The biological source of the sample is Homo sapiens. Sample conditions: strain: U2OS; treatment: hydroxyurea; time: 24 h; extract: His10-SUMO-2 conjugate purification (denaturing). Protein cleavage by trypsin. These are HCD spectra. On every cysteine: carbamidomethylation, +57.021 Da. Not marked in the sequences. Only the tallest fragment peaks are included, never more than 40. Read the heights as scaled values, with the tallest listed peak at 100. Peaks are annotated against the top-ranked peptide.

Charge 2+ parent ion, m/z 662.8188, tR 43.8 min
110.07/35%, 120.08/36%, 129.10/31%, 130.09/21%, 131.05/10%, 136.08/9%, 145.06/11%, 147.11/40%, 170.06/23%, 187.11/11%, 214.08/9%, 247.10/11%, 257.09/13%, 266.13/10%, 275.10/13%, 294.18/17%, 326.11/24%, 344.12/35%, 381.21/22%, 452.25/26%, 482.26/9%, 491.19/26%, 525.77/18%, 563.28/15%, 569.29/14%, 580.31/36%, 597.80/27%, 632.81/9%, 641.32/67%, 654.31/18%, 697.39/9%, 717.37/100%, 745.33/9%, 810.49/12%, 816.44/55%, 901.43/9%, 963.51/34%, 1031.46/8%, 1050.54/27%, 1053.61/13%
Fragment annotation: y1 = 147.11 | y2 = 294.18 | y3 = 381.21 | y4 = 452.25 | y5 = 580.31 | y6 = 717.37 | y7 = 816.44 | y8 = 963.51 | y8^2 = 482.26 | y9 = 1050.54 | y9^2 = 525.77 | y10^2 = 569.29 | y11^2 = 597.80 | b1 = 131.05 | b3 = 275.10 | b7 = 745.33 | b10 = 1031.46 | y1-H2O = 129.10 | y1-NH3 = 130.09 | y5-NH3 = 563.28 | b2-H2O = 170.06 | b3-H2O = 257.09 | b4-H2O = 344.12 | b5-H2O = 491.19 | a3 = 247.10 | precursor-NH3^2 = 654.31 | int(GS) = 145.06 | int(HQ) = 266.13 | H immonium = 110.07 | F immonium = 120.08
Top candidate: (+43.01)-SGSSFVHQASFK - very high, 99%
Elemental formula: C58H85N17O19; Precursor mass error: +1.7 ppm; Explained intensity: 81%; Backbone bonds with an ion: 11 of 11; Source protein: E3 SUMO-protein ligase RanBP2 (RANBP2, P49792); Protein positions: 1447-1458; Species: Homo sapiens; Precursor neutral mass: 1323.623 Da; Stretches of unproven order: none